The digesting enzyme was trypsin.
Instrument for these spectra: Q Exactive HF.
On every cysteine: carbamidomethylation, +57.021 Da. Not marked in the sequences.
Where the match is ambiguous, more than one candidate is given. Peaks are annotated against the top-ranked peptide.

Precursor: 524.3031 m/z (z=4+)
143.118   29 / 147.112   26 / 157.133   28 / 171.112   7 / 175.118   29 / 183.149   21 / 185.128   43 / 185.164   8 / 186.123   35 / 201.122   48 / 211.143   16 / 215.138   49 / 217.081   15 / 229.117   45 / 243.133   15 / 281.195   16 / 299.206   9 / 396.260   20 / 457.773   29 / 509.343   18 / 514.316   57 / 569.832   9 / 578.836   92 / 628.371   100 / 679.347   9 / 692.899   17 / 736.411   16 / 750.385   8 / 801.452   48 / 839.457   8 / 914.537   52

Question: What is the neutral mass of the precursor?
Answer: 2093.183 Da, i.e. (m/z − 1.00728) × 4.

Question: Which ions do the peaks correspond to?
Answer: 143.118 internal-LG-CO, 147.112 y1, 171.112 internal-LG, 183.149 internal-LP-CO, 186.123 b2, 201.122 internal-EV-CO, 211.143 internal-LP, 215.138 internal-EI-CO, 217.081 internal-SE, 229.117 internal-EV, 243.133 internal-EI, 281.195 b3-H2O, 299.206 b3, 396.260 b4, 457.773 y8²⁺, 509.343 b5, 514.316 y9²⁺, 569.832 y10-H2O²⁺, 578.836 y10²⁺, 628.371 y11²⁺, 692.899 y12²⁺, 736.411 y13²⁺, 801.452 y7, 839.457 b8, 914.537 y8

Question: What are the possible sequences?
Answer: GKLPLNSEVEILGIREAQK
Match confidence: very high

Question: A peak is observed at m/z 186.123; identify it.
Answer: m/z 186.123 is labelled b2, which refers to the first 2 residues (GK), charge 1+.

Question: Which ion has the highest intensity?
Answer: Identity of m/z 628.371: y11²⁺ - the last 11 residues (VEILGIREAQK), charge 2+.

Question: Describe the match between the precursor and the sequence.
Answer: Error in ppm: -0.6 (calculated m/z 524.3034).